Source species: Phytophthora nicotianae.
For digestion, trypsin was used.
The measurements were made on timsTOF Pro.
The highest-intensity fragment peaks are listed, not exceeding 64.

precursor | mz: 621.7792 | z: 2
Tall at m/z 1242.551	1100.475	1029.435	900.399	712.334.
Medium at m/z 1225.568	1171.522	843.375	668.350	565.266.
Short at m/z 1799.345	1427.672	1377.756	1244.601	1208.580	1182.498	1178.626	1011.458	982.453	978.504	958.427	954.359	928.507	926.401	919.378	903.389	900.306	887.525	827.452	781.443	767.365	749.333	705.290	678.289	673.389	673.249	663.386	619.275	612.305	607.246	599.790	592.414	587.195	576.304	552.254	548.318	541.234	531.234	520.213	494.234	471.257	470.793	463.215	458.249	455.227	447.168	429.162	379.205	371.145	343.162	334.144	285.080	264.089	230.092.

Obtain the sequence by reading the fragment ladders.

Precursor: m/z 621.7792; charge: 2+; neutral mass: 1241.544 Da.

In the y series, reading runs from the C-terminus and begins at water plus a proton (19.018):
y(n) 379.205: +360.187 = an unassigned stretch
y(n) 494.234: +115.029 = D
y(n) 565.266: +71.032 = A
y(n) 712.334: +147.068 = F
y(n) 843.375: +131.041 = M
y(n) 900.399: +57.024 = G
y(n) 1029.435: +129.036 = E
y(n) 1100.475: +71.040 = A
y(n) 1171.522: +71.047 = A
Last y -> MH+ (whole peptide): 71.03 = A

b-ion ladder, read starting at the N-terminus, from a single proton (1.007):
b(n) 343.162: +342.155 = an unassigned stretch
b(n) 678.289: +335.127 = an unassigned stretch
b(n) 749.333: +71.044 = A

What the steps support is AAAEGMFAD<gap 360.187>; they leave the rest open.

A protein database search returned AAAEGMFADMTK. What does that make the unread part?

The gap of 360.187 is MTK, calculated 360.183.
The peptide's calculated mass is 1241.542 Da.

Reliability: 0.99
Marked peaks: 900.399 y8, 1100.475 y10, 1029.435 y9, 712.334 y6, 1242.551 precursor, 843.375 y7, 565.266 y5, 1171.522 y11, 678.289 b7, 343.162 b4, 494.234 y4, 749.333 b8, 379.205 y3